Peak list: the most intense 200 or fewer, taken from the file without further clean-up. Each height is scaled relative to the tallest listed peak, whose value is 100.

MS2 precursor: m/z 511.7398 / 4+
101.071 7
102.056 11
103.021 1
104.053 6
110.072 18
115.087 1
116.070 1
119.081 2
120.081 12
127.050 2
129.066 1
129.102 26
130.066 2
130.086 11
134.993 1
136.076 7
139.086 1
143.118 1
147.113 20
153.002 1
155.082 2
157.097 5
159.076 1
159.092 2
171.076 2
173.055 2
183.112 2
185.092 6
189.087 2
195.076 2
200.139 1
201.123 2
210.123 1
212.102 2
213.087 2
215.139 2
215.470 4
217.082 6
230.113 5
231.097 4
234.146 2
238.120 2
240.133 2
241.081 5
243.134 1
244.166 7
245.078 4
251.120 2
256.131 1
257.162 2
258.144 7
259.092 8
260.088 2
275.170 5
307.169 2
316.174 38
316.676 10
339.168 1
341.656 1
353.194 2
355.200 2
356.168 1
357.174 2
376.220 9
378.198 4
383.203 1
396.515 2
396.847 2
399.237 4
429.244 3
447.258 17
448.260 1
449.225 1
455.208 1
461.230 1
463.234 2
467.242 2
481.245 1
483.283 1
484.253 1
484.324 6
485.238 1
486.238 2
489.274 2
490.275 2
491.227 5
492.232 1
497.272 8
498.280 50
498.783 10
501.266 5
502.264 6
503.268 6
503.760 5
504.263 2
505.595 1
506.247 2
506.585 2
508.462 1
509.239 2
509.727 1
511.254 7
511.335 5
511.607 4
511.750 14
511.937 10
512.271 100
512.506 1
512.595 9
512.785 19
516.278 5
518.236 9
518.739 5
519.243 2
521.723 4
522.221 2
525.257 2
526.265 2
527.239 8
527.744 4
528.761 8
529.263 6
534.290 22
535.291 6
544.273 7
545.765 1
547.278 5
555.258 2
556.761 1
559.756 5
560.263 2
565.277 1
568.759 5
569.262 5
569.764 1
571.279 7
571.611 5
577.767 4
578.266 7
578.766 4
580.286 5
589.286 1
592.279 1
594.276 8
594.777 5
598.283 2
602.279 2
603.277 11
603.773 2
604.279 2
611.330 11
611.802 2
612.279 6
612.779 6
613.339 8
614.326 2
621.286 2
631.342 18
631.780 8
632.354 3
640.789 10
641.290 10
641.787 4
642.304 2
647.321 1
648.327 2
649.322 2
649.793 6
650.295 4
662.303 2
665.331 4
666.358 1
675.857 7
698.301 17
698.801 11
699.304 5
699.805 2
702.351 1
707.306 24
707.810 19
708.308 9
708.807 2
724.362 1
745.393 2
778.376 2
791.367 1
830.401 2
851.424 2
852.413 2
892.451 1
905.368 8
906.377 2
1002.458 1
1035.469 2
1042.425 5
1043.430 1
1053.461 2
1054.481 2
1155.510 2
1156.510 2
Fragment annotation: y1 +K (147.113), y2 +Q (275.170), y3 +T (376.220), y4 +A (447.258), y5 +S (534.290), y6 +P (631.342), y6^2 (316.174), b2 +EE (259.092), b4 +LH (509.239), b5 +R (665.331), b6 +W (851.424), b8^2 +SD (527.239), b9^2 +T (577.767), b10^2 +S (621.286), b11^2 +G (649.793), b12^2 +D (707.306), y1-H2O (129.102), y1-NH3 (130.086), y2-H2O (257.162), y2-NH3 (258.144), y4-H2O (429.244), y5-H2O (516.278), y6-H2O (613.339), y6-H2O^2 (307.169), b2-H2O (241.081), b4-H2O (491.227), b5-H2O (647.321), b8-H2O (1035.469), b8-H2O^2 (518.236), b9-H2O^2 (568.759), b10-H2O^2 (612.279), b11-H2O^2 (640.789), b12-H2O^2 (698.301), a1 (102.056), a2 (231.097), a4 (481.245), internal PS-CO (157.097), internal SA (159.076), internal TS-H2O (171.076), internal GD (173.055), internal PS (185.092), internal TS (189.087), internal TQ-H2O (212.102), internal DP (213.087), internal EL-CO (215.139), internal DT (217.082), internal TQ (230.113), internal PSA-H2O (238.120), internal EL (243.134), internal PSA (256.131), internal SGD (260.088), internal PSATQ (485.238), immonium Q (101.071), immonium H (110.072), immonium W (159.092), y6^2 13C (316.676), y4 13C (448.260), b4-H2O 13C (492.232), b8-H2O^2 13C (518.739), b8-H2O^2 13C2 (519.243), b8^2 13C (527.744), y5 13C (535.291), b9-H2O^2 13C (569.262), b9-H2O^2 13C2 (569.764), b10-H2O^2 13C (612.779), b11-H2O^2 13C (641.290), b11-H2O^2 13C2 (641.787), b11^2 13C (650.295), b12-H2O^2 13C (698.801), b12-H2O^2 13C2 (699.304), b12-H2O^2 13C3 (699.805), b12^2 13C (707.810), b12^2 13C2 (708.308), b12^2 13C3 (708.807)
Best match: EELHRWSDTSGDPSATQK [firm]
Molecular formula: C85H130N26O33 | Calculated monoisotopic mass: 2042.9294 Da | Backbone bonds with an ion: 14 of 17 | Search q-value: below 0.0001 | Protein's organism: Mus musculus | Neutral mass: 2042.930 Da

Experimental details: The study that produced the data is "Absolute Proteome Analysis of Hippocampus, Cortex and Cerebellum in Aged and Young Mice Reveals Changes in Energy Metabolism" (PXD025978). Species of origin: Mus musculus. Sample conditions: strain: C57BL/10J; extract: SDS lysate, MED FASP LysC and trypsin digest. Proteolysis: trypsin. Peptides were fragmented with HCD and the spectra were recorded on Q Exactive HF.